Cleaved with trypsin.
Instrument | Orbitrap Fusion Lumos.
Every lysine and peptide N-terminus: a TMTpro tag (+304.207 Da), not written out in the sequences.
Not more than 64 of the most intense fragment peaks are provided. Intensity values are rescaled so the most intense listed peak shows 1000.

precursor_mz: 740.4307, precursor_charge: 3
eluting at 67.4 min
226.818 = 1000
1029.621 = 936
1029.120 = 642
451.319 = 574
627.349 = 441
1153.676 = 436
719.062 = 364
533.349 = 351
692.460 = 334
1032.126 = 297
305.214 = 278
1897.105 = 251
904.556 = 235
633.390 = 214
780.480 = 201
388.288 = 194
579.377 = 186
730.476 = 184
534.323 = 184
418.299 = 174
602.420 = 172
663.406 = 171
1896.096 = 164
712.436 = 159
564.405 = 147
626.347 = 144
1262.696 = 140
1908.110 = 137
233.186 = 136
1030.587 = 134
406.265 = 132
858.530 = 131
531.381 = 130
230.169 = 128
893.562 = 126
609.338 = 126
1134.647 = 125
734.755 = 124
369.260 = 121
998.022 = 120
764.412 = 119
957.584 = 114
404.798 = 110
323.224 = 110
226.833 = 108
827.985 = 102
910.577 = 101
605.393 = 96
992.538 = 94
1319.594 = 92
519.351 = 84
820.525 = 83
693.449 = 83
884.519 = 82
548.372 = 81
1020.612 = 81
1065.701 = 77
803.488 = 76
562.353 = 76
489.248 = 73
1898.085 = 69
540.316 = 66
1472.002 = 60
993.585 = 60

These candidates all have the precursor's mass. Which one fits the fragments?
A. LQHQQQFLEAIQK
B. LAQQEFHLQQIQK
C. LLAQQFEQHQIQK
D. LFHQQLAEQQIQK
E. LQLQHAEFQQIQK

The answer is C.

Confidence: confident, 99%
Peak identities:
- cleaved tag, 305.214
- b1, 418.299
- y1, 451.319
- b2, 531.381
- y2-NH3, 562.353
- y2, 579.377
- b3, 602.420
- y3, 692.460
- b4, 730.476
- p-NH3³⁺, 734.755
- b10²⁺, 764.412
- y4-NH3, 803.488
- y4, 820.525
- b5, 858.530
- y5, 957.584
- b7, 1134.647
- b8, 1262.696